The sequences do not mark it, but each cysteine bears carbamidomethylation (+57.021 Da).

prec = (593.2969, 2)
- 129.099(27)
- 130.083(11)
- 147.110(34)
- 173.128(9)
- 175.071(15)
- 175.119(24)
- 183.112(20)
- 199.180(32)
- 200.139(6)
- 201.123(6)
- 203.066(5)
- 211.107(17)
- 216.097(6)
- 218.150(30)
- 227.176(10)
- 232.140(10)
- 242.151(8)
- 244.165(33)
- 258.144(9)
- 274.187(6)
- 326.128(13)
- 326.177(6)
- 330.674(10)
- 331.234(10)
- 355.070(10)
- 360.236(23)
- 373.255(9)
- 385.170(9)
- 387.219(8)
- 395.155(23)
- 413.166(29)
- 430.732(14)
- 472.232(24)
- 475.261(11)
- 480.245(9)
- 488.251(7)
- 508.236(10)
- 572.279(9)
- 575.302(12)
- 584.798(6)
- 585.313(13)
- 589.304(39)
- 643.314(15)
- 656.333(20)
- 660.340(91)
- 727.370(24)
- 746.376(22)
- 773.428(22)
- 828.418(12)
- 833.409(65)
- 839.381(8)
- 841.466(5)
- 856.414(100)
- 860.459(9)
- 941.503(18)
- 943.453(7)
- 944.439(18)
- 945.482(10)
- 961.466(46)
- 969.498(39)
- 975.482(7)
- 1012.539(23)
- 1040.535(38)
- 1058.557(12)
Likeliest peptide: (pyro)-QVDSLANDKGR
Est. probability: 99%
Other contenders: none in contention
Theoretical neutral mass: 1184.5786 Da; Precursor mass error: +0.6 ppm; Explained intensity: 33%; Species: Bos taurus
Annotation: y1 (175.119) | a2 (183.112) | b2 (211.107) | y2 (232.140) | y6^2+ (330.674) | y3 (360.236) | a4 (385.170) | y7^2+ (387.219) | b4-H2O (395.155) | b4 (413.166) | y8^2+ (430.732) | y4 (475.261) | y9^2+ (488.251) | b5-H2O (508.236) | y5-NH3 (572.279) | y5 (589.304) | y6-NH3 (643.314) | y6 (660.340) | y7 (773.428) | y8 (860.459) | y9 (975.482)

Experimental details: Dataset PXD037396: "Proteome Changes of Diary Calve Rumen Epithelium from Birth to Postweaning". The biological material was derived from Bos taurus. Conditions of this sample: strain: Holstein; material: rumen epithelium. The protein sample was treated with trypsin for digestion. Precursors were fragmented using HCD; instrument: Q Exactive HF.